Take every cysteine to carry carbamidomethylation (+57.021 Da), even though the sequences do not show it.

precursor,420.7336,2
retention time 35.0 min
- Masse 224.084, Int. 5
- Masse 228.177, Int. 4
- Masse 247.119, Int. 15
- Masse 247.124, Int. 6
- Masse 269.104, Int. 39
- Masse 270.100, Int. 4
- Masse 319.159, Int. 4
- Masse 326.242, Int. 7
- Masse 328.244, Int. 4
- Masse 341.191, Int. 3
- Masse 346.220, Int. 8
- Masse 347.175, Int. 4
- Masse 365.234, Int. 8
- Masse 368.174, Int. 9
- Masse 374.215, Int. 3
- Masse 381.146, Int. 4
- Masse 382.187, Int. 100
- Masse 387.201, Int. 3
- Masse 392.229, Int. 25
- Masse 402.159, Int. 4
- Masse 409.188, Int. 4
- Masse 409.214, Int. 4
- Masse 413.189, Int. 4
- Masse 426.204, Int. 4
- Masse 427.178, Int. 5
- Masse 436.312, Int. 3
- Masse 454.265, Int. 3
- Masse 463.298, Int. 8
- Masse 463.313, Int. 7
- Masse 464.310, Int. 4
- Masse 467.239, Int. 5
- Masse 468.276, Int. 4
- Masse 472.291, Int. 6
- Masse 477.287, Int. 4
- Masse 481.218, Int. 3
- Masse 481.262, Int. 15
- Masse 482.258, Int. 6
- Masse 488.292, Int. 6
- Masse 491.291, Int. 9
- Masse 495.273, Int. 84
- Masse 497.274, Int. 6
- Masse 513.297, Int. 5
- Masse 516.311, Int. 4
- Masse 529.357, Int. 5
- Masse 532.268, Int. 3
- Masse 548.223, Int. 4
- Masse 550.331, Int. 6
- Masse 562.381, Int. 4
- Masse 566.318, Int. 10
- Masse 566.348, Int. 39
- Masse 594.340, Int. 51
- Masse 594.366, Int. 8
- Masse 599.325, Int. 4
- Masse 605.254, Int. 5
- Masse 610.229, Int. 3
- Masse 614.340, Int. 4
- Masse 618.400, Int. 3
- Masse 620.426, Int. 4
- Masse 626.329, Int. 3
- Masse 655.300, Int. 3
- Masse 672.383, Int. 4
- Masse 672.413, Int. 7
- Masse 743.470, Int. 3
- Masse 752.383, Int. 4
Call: MHILVVE, probability 0.70
Observed mass: 839.453 Da
Ion assignments: y(2)+ (247.12), b(2)+ (269.10), b(3)+ (382.19), b(4)+ (495.27), b(5)+ (594.34), internal ILV (326.24), internal HILV (463.30)

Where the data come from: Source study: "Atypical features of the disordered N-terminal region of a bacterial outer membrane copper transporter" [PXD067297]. Organism: Caulobacter vibrioides NA1000. Sample conditions: strain: NA1000; medium: PYE. Cleavage enzyme: trypsin. Data were collected on timsTOF Pro.